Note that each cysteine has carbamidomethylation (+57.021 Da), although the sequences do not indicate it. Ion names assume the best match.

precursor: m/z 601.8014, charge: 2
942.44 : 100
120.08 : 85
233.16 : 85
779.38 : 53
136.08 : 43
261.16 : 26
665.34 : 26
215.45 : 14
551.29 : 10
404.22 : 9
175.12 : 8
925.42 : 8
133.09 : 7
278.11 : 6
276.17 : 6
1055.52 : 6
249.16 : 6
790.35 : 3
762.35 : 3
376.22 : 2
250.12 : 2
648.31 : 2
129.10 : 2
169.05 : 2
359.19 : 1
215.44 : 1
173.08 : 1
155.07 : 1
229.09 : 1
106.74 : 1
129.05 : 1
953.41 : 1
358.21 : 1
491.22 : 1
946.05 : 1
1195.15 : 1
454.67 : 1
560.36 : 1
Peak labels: Imm-F = 120.08 | Imm-Y = 136.08 | y1+ = 175.12 | internal NN = 229.09 | a2+ = 233.16 | internal YN-CO = 250.12 | b2+ = 261.16 | y2+ = 276.17 | internal YN = 278.11 | y3+ = 404.22 | internal NFQT = 491.22 | y4+ = 551.29 | y5-NH3+ = 648.31 | y5+ = 665.34 | y6-NH3+ = 762.35 | y6+ = 779.38 | y7-NH3+ = 925.42 | y7+ = 942.44 | y8+ = 1055.52
Interpretation: FLYNNFQTR (0.99)
Modifications: none; Precursor error: +0.2 ppm; Cleavages seen: 8 of 8; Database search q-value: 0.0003; Protein's organism: Synechocystis sp.; Precursor neutral mass: 1201.588 Da; Order not shown by the fragments: none

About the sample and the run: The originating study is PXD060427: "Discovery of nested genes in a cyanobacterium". Organism: Synechocystis sp. PCC 6803. The study combined ribosome profiling and deep proteomics to identify nested genes in the cyanobacterium Synechocystis sp. PCC 6803. FLAG-tagged proteins, including nested-gene products and their host-gene products, with sfGFP-FLAG as control, were expressed from a rhamnose-inducible plasmid and subjected to anti-FLAG co-immunoprecipitation in triplicate. Experimental condition: strain: PCC 6803; material: cells; genotype: wild type with plasmid pVZ322S expressing Slr1079-3xFLAG; treatment: bait: Slr1079-3xFLAG; time: 24 h after rhamnose induction; medium: CD medium (high-density cultivation); extract: anti-FLAG co-immunoprecipitation eluate. Digestion enzyme: trypsin. Instrument | Q Exactive HF. The peak lists were processed by MaxQuant, which moves fragments of known charge to their 1+ m/z.